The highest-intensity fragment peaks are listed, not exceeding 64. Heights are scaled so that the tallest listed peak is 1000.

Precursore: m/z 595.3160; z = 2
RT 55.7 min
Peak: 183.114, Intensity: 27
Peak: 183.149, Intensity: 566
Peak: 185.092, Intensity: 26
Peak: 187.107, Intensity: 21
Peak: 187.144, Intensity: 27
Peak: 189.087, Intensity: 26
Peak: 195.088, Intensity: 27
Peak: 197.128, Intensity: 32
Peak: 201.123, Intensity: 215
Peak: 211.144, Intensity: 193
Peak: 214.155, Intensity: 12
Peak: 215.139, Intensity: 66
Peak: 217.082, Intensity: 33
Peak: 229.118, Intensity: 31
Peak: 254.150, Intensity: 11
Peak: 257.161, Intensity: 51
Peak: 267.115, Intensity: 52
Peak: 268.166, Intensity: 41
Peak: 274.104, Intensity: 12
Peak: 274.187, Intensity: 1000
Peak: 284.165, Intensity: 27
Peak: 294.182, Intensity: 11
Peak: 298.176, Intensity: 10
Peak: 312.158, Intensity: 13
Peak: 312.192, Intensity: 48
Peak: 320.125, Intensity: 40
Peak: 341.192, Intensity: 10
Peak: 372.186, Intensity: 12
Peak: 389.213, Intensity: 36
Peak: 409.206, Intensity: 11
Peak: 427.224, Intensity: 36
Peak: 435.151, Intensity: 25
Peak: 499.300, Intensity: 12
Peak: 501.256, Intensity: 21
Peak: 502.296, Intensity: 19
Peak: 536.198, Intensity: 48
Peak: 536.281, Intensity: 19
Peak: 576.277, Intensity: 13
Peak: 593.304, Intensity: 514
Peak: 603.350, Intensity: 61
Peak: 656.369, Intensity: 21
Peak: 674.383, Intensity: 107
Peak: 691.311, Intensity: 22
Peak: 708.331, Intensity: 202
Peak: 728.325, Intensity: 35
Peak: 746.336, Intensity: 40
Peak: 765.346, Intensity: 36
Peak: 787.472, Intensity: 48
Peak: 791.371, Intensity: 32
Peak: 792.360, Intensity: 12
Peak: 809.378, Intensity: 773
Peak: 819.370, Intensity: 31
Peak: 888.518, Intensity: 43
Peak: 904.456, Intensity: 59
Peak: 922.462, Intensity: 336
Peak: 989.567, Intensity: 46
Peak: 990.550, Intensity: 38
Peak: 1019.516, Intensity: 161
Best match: GIPLTDGFDVR, 99%
PTMs: none
Formula: C53H84N14O17
Precursor error: +3.0 ppm
Share of listed intensity explained: 79%
Backbone bonds with an ion: 8 of 10
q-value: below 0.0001
Source protein: Dynein heavy chain (LMXM_33_3880, E9B5I1)
Species: Leishmania mexicana
Neutral mass: 1188.617 Da
Assigned peaks: internal-IP-CO at 183.149; internal-LT-CO at 187.144; internal-TD-CO at 189.087; internal-LT-H2O at 197.128; internal-IP at 211.144; internal-LT at 215.139; internal-TD at 217.082; y2-NH3 at 257.161; b3 at 268.166; internal-TDG at 274.104; y2 at 274.187; internal-PLT-H2O at 294.182; internal-PLT at 312.192; internal-DGF at 320.125; y3-NH3 at 372.186; y3 at 389.213; internal-DGFD at 435.151; y9-H2O(2+) at 501.256; y4 at 536.281; y5-NH3 at 576.277; y5 at 593.304; y6 at 708.331; y7-H2O at 791.371; y7 at 809.378; y8-H2O at 904.456; y8 at 922.462; y9 at 1019.516

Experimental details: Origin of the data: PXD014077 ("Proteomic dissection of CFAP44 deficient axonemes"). The sample analysed here came from Leishmania mexicana MHOM/GT/2001/U1103. Sample conditions: strain: MHOM/GT/2001/U1103 Cas9 T7; material: flagellar skeletons (axonemes) of promastigotes; genotype: parental (Cas9 T7); extract: detergent- and salt-insoluble flagellar skeleton fraction. Proteins were proteolysed with trypsin. Instrument: Q Exactive (fragmentation by HCD).